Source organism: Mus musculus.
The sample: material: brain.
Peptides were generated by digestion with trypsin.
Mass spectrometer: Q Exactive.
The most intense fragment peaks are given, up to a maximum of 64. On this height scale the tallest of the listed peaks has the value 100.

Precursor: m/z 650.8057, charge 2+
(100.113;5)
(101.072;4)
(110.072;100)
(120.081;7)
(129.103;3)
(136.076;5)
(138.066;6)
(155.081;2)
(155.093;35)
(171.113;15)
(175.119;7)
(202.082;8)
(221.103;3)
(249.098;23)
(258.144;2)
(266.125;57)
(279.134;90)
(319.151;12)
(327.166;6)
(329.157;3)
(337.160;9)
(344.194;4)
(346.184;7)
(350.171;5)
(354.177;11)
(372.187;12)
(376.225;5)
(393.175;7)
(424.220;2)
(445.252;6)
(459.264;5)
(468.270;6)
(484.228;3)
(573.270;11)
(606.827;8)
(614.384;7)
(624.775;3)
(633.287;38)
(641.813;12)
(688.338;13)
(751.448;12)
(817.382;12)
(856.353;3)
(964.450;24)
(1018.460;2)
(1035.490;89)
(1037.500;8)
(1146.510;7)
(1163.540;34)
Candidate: HQAFENEVNGR (secure)
Formula: C54H81N19O19
Monoisotopic mass: 1299.5956 Da
Matched intensity: 69%
Cleavages seen: 8 of 10
Protein match: Spectrin alpha chain, erythrocytic 1 (Spta1, P08032)
Species: Mus musculus
Stretches of unproven order: N6-E7, N9-G10
Fragment ions: 101.072 -> imm Q | 110.072 -> imm H | 120.081 -> imm F | 175.119 -> y1 | 249.098 -> b2-NH3 | 266.125 -> b2 | 279.134 -> y5-NH3++ | 319.151 -> b3-H2O | 329.157 -> y3-NH3 | 337.160 -> b3 | 346.184 -> y3 | 445.252 -> y4 | 484.228 -> b4 | 573.270 -> y10-H2O++ | 688.338 -> y6 | 817.382 -> y7 | 856.353 -> b7 | 964.450 -> y8 | 1018.460 -> y9-NH3 | 1035.490 -> y9 | 1146.510 -> y10-NH3 | 1163.540 -> y10